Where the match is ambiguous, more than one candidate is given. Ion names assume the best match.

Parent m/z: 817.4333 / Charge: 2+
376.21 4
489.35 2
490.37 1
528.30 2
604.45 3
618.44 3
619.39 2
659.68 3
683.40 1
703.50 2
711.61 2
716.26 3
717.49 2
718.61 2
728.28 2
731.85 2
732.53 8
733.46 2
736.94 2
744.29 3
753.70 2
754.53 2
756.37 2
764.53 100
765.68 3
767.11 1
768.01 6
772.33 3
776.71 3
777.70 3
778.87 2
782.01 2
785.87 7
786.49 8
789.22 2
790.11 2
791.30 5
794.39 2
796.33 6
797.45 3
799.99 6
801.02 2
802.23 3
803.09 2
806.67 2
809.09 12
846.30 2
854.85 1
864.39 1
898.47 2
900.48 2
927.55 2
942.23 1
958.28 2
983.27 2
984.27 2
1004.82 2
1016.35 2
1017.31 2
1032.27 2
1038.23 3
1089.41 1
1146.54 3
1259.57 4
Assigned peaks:
- y1, 376.21
- b4, 732.53
- b4 isotope, 733.46
Leading candidate: (+229.16)-M(+15.99)EPEAPDSRK(+229.16)
Confidence: 90%
Modifications: a TMT 6/10/11-plex tag on the N-terminus, oxidation on M1 and a TMT 6/10/11-plex tag on K10 | From protein: RNA-binding protein Nova-2 (Nova2, A0A1W2P872) | Location: 1-10 | Precursor neutral mass: 1632.852 Da | Residues the ladder does not order: M1-E4, A5-R9

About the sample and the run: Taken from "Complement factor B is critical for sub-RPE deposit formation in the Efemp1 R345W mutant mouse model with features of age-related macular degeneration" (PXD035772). The analysed material came from Mus musculus. The peptides result from digestion with trypsin. The instrument was Orbitrap Fusion Lumos, and the fragmentation method was CID. MS2 resolution: low (0.5 m/z tolerance).